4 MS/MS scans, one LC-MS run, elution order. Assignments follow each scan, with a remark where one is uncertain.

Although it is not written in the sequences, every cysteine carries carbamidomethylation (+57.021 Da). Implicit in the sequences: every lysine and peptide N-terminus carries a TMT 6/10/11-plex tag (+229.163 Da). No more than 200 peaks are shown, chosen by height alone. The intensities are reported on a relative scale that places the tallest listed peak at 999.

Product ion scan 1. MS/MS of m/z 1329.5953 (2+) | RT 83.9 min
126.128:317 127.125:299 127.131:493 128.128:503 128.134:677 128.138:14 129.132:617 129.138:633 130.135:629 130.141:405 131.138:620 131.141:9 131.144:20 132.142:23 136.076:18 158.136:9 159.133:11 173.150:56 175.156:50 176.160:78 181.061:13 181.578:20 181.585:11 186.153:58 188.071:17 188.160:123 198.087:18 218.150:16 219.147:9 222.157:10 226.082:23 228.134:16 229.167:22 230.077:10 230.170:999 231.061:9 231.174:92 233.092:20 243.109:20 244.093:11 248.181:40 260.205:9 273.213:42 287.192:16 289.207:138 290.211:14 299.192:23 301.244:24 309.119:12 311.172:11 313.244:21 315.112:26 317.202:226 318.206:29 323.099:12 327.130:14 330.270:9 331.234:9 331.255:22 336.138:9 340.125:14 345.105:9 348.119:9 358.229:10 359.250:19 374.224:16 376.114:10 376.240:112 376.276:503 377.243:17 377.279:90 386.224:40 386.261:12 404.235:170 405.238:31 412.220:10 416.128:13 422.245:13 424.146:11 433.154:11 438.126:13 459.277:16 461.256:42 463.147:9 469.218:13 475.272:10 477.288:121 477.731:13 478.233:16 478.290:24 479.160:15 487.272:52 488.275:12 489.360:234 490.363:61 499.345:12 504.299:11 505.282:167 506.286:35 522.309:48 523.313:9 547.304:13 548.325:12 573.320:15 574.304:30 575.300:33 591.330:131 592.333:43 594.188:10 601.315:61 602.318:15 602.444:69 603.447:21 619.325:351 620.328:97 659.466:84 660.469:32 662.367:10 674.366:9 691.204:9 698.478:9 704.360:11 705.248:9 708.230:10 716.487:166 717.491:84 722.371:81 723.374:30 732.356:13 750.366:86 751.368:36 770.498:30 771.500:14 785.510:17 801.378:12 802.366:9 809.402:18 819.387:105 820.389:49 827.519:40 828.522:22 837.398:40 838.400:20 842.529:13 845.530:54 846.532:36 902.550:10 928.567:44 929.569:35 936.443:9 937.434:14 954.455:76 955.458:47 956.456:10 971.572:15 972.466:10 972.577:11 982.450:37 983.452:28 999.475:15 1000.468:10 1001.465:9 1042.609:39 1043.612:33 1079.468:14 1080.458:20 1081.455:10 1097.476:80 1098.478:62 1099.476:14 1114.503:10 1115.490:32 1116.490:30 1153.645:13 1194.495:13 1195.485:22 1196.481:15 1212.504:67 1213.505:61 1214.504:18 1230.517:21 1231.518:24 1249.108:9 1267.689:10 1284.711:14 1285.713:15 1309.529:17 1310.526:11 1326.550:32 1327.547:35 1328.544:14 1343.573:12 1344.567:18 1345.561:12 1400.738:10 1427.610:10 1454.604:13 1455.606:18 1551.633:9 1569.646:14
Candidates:
#1 SSTNMS(+79.97)YDDNQNM(+15.99)EGGLLK (prob. 0.99)
Chemical formula: C100[13C]8H175N26[15N]2O43PS2; Precursor error: +0.2 ppm; Precursor neutral mass: 2657.176 Da
Fragment assignments:
whole tag: 230.170
reporter: 128.134
reporter: 129.138
reporter: 130.135
reporter: 131.138
reporter: 129.132
reporter: 128.128
y1: 376.276
reporter: 127.131
reporter: 130.141
b4: 619.325
reporter: 126.128
reporter: 127.125
y2: 489.360
b1: 317.202
b2: 404.235
b3: 505.282
y5: 716.487
a1: 289.207
a4: 591.330
a3: 477.288
a2: 376.240
b6-H3PO4: 819.387
b4 13C: 620.328
whole tag 13C: 231.174
y1 13C: 377.279
b5: 750.366
y5 13C: 717.491
y4: 659.466
a5: 722.371
b8-H3PO4: 1097.476
y3: 602.444
b9-H3PO4: 1212.504
b8-H3PO4 13C: 1098.478
b9-H3PO4 13C: 1213.505
y2 13C: 490.363
b4-H2O: 601.315
y6: 845.530
b3-H2O: 487.272
b6-H3PO4 13C: 820.389
y7-CH4SO: 928.567
a4 13C: 592.333
y6-H2O: 827.519
b2-H2O: 386.224
y8-CH4SO: 1042.609
b7-H3PO4: 982.450
y6 13C: 846.532
b5 13C: 751.368
b3 13C: 506.286
y7-CH4SO 13C: 929.569
b10-H3PO4 13C: 1327.547
y8-CH4SO 13C: 1043.612
b10-H3PO4: 1326.550
y4 13C: 660.469
b2 13C: 405.238
a5 13C: 723.374
b1 13C: 318.206
b7-H3PO4 13C: 983.452
a3 13C: 478.290
reporter 13C: 132.142
int EGG-H2O: 226.082
y6-H2O 13C: 828.522
y3 13C: 603.447
reporter: 131.144
int NQ: 243.109
y1-NH3: 359.250
b11-H3PO4 13C: 1455.606
b9-H3PO4 13C2: 1214.504
Imm-Y: 136.076
a2 13C: 377.243
int GGL: 228.134
y10-CH4SO 13C: 1285.713
b4-H2O 13C: 602.318
b10-H3PO4 13C2: 1328.544
a1 13C: 290.211
b8-H3PO4 13C2: 1099.476
reporter: 128.138
y10-CH4SO: 1284.711
b11-H3PO4: 1454.604
b5-H2O: 732.356
b3-H2O 13C: 488.275
int EGG: 244.093
int DN: 230.077
int DD: 231.061
int DDN: 345.105
reporter: 131.141

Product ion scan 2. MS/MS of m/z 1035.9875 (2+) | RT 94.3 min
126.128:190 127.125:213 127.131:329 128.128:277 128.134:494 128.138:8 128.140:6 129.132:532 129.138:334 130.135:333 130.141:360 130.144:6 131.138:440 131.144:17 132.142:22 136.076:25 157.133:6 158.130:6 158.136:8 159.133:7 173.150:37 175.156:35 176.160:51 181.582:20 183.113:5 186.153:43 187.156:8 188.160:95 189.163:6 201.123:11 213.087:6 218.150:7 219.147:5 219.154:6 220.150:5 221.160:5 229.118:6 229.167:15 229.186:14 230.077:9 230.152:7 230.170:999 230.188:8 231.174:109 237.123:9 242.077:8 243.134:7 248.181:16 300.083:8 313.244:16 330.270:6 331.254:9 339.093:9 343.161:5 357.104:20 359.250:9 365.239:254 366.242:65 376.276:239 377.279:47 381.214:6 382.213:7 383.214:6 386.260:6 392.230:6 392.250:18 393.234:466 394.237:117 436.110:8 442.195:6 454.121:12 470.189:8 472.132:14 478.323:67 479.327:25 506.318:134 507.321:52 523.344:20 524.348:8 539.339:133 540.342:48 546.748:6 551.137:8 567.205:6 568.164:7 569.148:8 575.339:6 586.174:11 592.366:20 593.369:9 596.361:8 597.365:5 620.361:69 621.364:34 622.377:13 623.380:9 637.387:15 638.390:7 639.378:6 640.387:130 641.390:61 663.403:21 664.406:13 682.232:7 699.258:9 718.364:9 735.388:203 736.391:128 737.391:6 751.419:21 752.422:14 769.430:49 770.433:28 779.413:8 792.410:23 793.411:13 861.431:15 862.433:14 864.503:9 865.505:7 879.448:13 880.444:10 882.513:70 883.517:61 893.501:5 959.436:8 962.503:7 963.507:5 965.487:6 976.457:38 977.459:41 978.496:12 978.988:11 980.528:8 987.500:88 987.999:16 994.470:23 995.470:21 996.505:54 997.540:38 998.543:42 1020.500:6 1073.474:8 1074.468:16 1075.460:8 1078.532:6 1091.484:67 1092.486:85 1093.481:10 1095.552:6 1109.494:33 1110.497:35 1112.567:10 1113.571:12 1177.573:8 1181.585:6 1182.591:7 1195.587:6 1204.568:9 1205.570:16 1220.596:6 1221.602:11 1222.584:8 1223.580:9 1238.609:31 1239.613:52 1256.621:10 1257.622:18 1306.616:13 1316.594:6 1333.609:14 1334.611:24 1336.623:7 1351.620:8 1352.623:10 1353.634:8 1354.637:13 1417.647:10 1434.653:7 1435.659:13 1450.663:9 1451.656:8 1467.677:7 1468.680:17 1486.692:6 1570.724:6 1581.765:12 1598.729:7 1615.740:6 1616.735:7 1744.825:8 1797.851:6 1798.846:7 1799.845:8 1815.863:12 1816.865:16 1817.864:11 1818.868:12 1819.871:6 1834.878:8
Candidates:
#1 YINDGS(+79.97)DDLETYK (prob. 0.99)
Chemical formula: C82[13C]8H138N17[15N]2O34P; Precursor error: +0.2 ppm; Precursor neutral mass: 2069.960 Da
Fragment assignments:
whole tag: 230.170
reporter: 129.132
reporter: 128.134
b1: 393.234
reporter: 131.138
reporter: 130.141
reporter: 129.138
reporter: 130.135
reporter: 127.131
reporter: 128.128
a1: 365.239
y1: 376.276
reporter: 127.125
b4: 735.388
reporter: 126.128
b2: 506.318
y2: 539.339
y3: 640.387
b4 13C: 736.391
b1 13C: 394.237
whole tag 13C: 231.174
b8-H3PO4 13C: 1092.486
y5: 882.513
b3: 620.361
b8-H3PO4: 1091.484
a2: 478.323
a1 13C: 366.242
y5 13C: 883.517
y3 13C: 641.390
b2 13C: 507.321
y4: 769.430
y2 13C: 540.342
y1 13C: 377.279
y6 13C: 998.543
b7-H3PO4 13C: 977.459
y6: 997.540
b7-H3PO4: 976.457
b3 13C: 621.364
y9-H3PO4: 1238.609
y4 13C: 770.433
Imm-Y: 136.076
a2 13C: 479.327
b5: 792.410
reporter 13C: 132.142
y4-H2O: 751.419
a3: 592.366
reporter: 131.144
b6-H3PO4: 861.431
b10-H3PO4: 1333.609
y4-H2O 13C: 752.422
b6-H3PO4 13C: 862.433
y3-H2O: 622.377
b5 13C: 793.411
y7 13C: 1113.571
int DL-CO: 201.123
b8-H3PO4 13C2: 1093.481
y7: 1112.567
a3 13C: 593.369
b9-H3PO4: 1204.568
y3-H2O 13C: 623.380
b4-NH3: 718.364
y5-H2O: 864.503
y1-NH3: 359.250
int ND: 230.077
reporter: 128.138
y8-H3PO4 13C: 1182.591
int LE: 243.134
y11-H3PO4: 1467.677
y5-H2O 13C: 865.505
b11-H3PO4: 1434.653
b4 13C2: 737.391
reporter: 130.144
y8-H3PO4: 1181.585
reporter: 128.140
int DL: 229.118
y7-NH3: 1095.552
int IND: 343.161

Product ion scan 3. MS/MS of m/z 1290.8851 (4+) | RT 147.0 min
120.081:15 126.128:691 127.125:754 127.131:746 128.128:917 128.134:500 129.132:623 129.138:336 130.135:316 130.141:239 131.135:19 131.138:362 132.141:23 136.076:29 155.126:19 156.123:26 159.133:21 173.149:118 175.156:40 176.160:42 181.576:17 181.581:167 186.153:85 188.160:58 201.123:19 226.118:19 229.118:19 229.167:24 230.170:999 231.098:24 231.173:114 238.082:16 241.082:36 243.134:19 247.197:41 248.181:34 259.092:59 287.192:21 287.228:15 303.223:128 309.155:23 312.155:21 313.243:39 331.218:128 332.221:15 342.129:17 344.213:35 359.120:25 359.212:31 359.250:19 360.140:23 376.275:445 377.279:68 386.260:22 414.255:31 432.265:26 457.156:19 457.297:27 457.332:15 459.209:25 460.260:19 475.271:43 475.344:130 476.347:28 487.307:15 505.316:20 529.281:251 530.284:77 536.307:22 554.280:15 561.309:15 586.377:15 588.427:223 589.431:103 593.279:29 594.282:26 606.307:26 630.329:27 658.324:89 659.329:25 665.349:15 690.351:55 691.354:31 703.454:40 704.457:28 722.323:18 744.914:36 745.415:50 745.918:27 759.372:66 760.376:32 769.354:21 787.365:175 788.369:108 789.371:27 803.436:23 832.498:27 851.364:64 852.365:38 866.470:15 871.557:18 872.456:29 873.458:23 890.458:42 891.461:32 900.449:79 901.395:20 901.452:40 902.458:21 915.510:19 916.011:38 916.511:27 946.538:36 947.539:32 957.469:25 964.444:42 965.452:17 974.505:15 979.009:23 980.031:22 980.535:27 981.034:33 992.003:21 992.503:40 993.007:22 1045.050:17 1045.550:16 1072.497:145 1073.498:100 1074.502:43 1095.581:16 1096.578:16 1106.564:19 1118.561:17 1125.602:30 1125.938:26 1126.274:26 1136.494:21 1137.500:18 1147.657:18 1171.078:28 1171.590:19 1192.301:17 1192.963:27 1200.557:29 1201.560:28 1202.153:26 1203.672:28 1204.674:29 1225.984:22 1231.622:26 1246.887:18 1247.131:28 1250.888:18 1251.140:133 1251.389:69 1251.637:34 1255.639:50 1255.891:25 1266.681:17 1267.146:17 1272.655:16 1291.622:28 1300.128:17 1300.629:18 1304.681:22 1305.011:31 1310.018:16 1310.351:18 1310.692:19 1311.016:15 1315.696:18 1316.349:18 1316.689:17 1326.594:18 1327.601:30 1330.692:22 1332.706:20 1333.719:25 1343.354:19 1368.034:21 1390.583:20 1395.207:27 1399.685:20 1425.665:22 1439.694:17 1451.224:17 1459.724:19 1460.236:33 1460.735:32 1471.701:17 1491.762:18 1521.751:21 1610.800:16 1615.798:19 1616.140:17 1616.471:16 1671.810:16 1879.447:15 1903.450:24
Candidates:
#1 TM(+15.99)DEEIGDQGS(+79.97)VAEKVEEEELVTEEVIEREGSINEDIVK (prob. 0.65)
#2 TM(+15.99)DEEIGDQGSVAEKVEEEELVT(+79.97)EEVIEREGSINEDIVK (prob. 0.25)
The site of the modification is ambiguous.
Precursor neutral mass: 5159.511 Da
Fragment assignments (first sequence):
whole tag: 230.170
reporter: 128.128
reporter: 127.125
reporter: 127.131
reporter: 126.128
reporter: 129.132
reporter: 128.134
y1: 376.275
reporter: 131.138
reporter: 129.138
reporter: 130.135
b3-CH4SO: 529.281
reporter: 130.141
y3: 588.427
b5-CH4SO: 787.365
b8-CH4SO: 1072.497
y2: 475.344
a1: 303.223
b1: 331.218
whole tag 13C: 231.173
b5-CH4SO 13C: 788.369
y3 13C: 589.431
b8-CH4SO 13C: 1073.498
b4-CH4SO: 658.324
b6-CH4SO: 900.449
b3-CH4SO 13C: 530.284
y1 13C: 377.279
b5: 851.364
y11^2+ 13C: 745.415
b8-CH4SO 13C2: 1074.502
b6: 964.444
b6-CH4SO 13C: 901.452
y4: 703.454
y14^2+ 13C: 916.011
b5 13C: 852.365
y11^2+: 744.914
y6: 946.538
y15^2+ 13C2: 981.034
y6 13C: 947.539
b2-CH4SO: 414.255
b9-CH4SO: 1200.557
y9 13C: 1204.674
b3: 593.279
y9: 1203.672
y4 13C: 704.457
y2 13C: 476.347
b9-CH4SO 13C: 1201.560
y14^2+ 13C2: 916.511
y5: 832.498
b5-CH4SO 13C2: 789.371
y15^2+ 13C: 980.535
y11^2+ 13C2: 745.918
int VTEE: 459.209
b4-CH4SO 13C: 659.329
b7-CH4SO: 957.469
int NED: 359.120
int TEE: 360.140
reporter 13C: 132.141
y15^2+: 980.031
b6-CH4SO 13C2: 902.458
b8: 1136.494
y33^3+: 1399.685
reporter: 131.135
y14^2+: 915.510
y1-NH3: 359.250
y10-NH3: 1315.696
b8 13C: 1137.500
b4: 722.323
b6 13C: 965.452
int TEE-H2O: 342.129
y10-NH3 13C: 1316.689
b1 13C: 332.221
y2-H2O: 457.332
int EKV: 586.377

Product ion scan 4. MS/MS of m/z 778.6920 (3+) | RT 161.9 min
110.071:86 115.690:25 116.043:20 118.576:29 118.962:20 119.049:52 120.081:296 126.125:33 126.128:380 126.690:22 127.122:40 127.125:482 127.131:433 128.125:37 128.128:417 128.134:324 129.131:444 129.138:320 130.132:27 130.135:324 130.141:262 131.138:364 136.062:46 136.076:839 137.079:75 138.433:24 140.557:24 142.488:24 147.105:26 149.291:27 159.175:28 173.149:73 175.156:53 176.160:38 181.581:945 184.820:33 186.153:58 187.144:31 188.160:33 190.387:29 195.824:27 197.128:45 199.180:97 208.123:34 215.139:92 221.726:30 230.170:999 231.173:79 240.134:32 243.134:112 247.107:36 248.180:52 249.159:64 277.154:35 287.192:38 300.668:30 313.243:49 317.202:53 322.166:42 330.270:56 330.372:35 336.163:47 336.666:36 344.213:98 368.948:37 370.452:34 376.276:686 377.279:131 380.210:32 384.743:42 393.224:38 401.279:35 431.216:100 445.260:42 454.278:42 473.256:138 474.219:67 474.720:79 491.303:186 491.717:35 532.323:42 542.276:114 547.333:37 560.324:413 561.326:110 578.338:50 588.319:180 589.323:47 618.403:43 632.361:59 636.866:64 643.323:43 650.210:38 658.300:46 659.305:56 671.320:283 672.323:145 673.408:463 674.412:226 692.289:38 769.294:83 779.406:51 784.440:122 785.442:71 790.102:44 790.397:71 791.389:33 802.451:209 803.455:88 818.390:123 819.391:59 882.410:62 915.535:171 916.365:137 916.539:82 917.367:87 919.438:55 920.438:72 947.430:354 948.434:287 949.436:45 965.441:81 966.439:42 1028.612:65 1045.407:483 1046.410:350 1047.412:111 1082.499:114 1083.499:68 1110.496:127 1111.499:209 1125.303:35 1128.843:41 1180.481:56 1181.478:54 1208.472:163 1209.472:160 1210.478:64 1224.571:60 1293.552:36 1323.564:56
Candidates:
#1 NES(+79.97)EFEYLLELS(+79.97)DK (prob. 0.99)
Chemical formula: C92[13C]8H156N18[15N]2O39P2; Precursor error: +0.8 ppm; Precursor neutral mass: 2333.054 Da
Fragment assignments:
whole tag: 230.170
Imm-Y: 136.076
y1: 376.276
b6: 1045.407
reporter: 127.125
y4-H3PO4: 673.408
reporter: 129.131
reporter: 127.131
reporter: 128.128
y3-H3PO4: 560.324
reporter: 126.128
reporter: 131.138
b6-H3PO4: 947.430
b6 13C: 1046.410
reporter: 128.134
reporter: 130.135
reporter: 129.138
Imm-F: 120.081
b6-H3PO4 13C: 948.434
b4-H3PO4: 671.320
reporter: 130.141
y4-H3PO4 13C: 674.412
y5-H3PO4: 802.451
y2: 491.303
y6-H3PO4: 915.535
b7: 1208.472
b7 13C: 1209.472
b4-H3PO4 13C: 672.323
b2: 473.256
b5: 916.365
y1 13C: 377.279
b7-H3PO4: 1110.496
b5-H3PO4: 818.390
b3-H3PO4: 542.276
int LE: 243.134
b6 13C2: 1047.412
y3-H3PO4 13C: 561.326
b1: 344.213
int LE-CO: 215.139
y5-H3PO4 13C: 803.455
b5 13C: 917.367
b4: 769.294
y6-H3PO4 13C: 916.539
whole tag 13C: 231.173
Imm-Y 13C: 137.079
y7-H3PO4: 1028.612
b7 13C2: 1210.478
int YL-CO: 249.159
y5-H2O: 882.410
b5-H3PO4 13C: 819.391
a7: 1180.481
a7 13C: 1181.478
y3: 658.300
b6-H3PO4 13C2: 949.436
a2: 445.260
reporter: 127.122
reporter: 128.125
int YL: 277.154
reporter: 126.125
reporter: 130.132

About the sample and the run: The sample originates from Plasmodium falciparum 3D7. Sample conditions: strain: 3D7 DiCre PP7-HA:loxP; material: schizonts (saponin-lysed parasite pellet); medium: RPMI 1640 with Albumax II in human erythrocytes; extract: SMOAC phosphopeptide enrichment, basic reversed-phase fractionation; tmt channels: vehicle (DMSO) vs rapamycin-induced PP7 disruption, 5 each; fraction: fraction 4. Cleaved with trypsin. MS/MS on Orbitrap Eclipse, fragmentation by HCD.